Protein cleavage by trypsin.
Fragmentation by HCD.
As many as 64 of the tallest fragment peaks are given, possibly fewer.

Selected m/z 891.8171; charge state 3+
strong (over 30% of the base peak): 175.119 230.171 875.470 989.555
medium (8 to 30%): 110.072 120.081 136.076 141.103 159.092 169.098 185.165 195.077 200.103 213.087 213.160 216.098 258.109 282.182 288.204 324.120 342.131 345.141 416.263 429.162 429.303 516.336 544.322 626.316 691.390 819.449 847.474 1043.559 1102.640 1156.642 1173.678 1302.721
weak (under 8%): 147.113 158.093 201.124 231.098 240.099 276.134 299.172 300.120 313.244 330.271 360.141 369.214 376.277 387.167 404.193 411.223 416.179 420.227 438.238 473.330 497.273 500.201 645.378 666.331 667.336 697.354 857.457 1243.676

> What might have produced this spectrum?
[Acetyl]-STESAK[TMT6plex]PALSQEAIVAQFQQLR, probability 99%

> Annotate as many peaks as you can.
120.08 immonium F; 141.10 PA-CO internal; 158.09 y_1-NH3; 169.10 PA internal; 175.12 y_1; 185.17 IV-CO internal; 200.10 AQ internal; 201.12 LS internal; 213.09 b_2-H2O; 213.16 IV internal; 216.10 SQ internal; 230.17 intact tag; 231.10 b_2; 240.10 QE-H2O internal; 258.11 QE internal; 276.13 QF internal; 282.18 PAL internal; 288.20 y_2; 299.17 VAQ internal; 342.13 b_3-H2O; 345.14 SQE internal; 360.14 b_3; 369.21 PALS internal; 404.19 QFQ internal; 416.18 SQEA internal; 416.26 y_3; 429.16 b_4-H2O; 429.30 AK[TMT6plex] internal; 438.24 b_6^2; 497.27 PALSQ internal; 500.20 b_5-H2O; 516.34 SAK[TMT6plex] internal; 544.32 y_4; 626.32 PALSQE internal; 645.38 ESAK[TMT6plex] internal; 691.39 y_5; 819.45 y_6; 847.47 a_6; 857.46 b_6-H2O; 875.47 b_6; 989.56 y_8; 1043.56 b_8; 1102.64 y_9; 1156.64 b_9; 1173.68 y_10; 1243.68 b_10; 1302.72 y_11

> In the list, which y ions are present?
y1, y2, y3, y4, y5, y6, y8, y9, y10 and y11.